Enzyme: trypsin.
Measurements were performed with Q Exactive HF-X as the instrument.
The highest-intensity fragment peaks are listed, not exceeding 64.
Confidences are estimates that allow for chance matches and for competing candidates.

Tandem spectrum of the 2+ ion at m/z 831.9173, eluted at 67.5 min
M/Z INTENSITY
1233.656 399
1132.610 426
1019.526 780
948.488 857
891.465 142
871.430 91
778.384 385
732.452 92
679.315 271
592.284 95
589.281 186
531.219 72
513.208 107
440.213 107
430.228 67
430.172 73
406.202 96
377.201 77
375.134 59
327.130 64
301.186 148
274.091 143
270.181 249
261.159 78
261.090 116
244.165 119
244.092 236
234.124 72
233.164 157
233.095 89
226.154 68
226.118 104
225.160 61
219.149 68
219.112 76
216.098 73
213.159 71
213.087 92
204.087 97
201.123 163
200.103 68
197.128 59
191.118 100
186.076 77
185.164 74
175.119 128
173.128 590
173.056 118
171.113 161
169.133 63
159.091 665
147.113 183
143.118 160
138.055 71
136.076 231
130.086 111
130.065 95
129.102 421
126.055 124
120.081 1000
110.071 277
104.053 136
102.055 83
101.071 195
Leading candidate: DGAWTLAGIVSWGSSR [99%]
Mods: none
Elemental formula: C74H111N21O23
Monoisotopic mass: 1661.8162 Da
Explained intensity: 47%
Backbone bonds with an ion: 12 of 15
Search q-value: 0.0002
Neutral mass: 1661.820 Da
Order not fixed by the main ion series: D1-G2, G13-S15
Fragment assignments:
143.12 → int(GI-CO)
159.09 → imm W
171.11 → int(GI)
173.06 → b2
175.12 → y1
185.16 → int(IV-CO)
213.16 → int(IV)
216.10 → a3
244.09 → b3
270.18 → int(GIV)
406.20 → y4
430.17 → b4
513.21 → b5-H2O
531.22 → b5
592.28 → y5
679.32 → y6
778.38 → y7
891.47 → y8
948.49 → y9
1019.53 → y10
1132.61 → y11
1233.66 → y12